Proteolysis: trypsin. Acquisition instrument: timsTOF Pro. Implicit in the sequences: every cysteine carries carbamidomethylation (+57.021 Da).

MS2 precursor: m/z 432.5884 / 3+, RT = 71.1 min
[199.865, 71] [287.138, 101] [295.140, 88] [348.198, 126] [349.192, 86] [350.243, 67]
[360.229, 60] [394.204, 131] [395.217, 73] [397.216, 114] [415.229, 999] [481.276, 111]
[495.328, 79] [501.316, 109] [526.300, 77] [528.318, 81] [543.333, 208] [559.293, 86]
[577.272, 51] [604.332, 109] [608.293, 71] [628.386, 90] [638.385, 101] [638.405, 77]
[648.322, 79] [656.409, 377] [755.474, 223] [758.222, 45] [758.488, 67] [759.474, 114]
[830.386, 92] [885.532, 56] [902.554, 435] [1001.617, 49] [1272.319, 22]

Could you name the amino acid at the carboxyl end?
K (lysine).

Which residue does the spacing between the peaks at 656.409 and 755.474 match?
The gap amounts to 99.065; the matching residue is valine (V) at residue mass 99.068.

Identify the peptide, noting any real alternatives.
FFVFVLKPGNK
Reliability: high

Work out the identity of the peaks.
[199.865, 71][?] [287.138, 101][?] [295.140, 88][b2] [348.198, 126][?] [349.192, 86][?] [350.243, 67][?]
[360.229, 60][int(FVL)] [394.204, 131][?] [395.217, 73][?] [397.216, 114][?] [415.229, 999][y4] [481.276, 111][b8-NH3^2]
[495.328, 79][?] [501.316, 109][y9^2] [526.300, 77][y5-NH3] [528.318, 81][?] [543.333, 208][y5] [559.293, 86][?]
[577.272, 51][?] [604.332, 109][?] [608.293, 71][?] [628.386, 90][?] [638.385, 101][?] [638.405, 77][?]
[648.322, 79][?] [656.409, 377][y6] [755.474, 223][y7] [758.222, 45][?] [758.488, 67][?] [759.474, 114][?]
[830.386, 92][?] [885.532, 56][y8-NH3] [902.554, 435][y8] [1001.617, 49][y9] [1272.319, 22][?]

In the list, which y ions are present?
y4, y5, y6, y7, y8 and y9.

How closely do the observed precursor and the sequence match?
The deviation from the calculated m/z of 432.5885 is -0.3 ppm.

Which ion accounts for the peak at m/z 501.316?
Identity of m/z 501.316: y9^2 - the last 9 residues (VFVLKPGNK), charge 2+.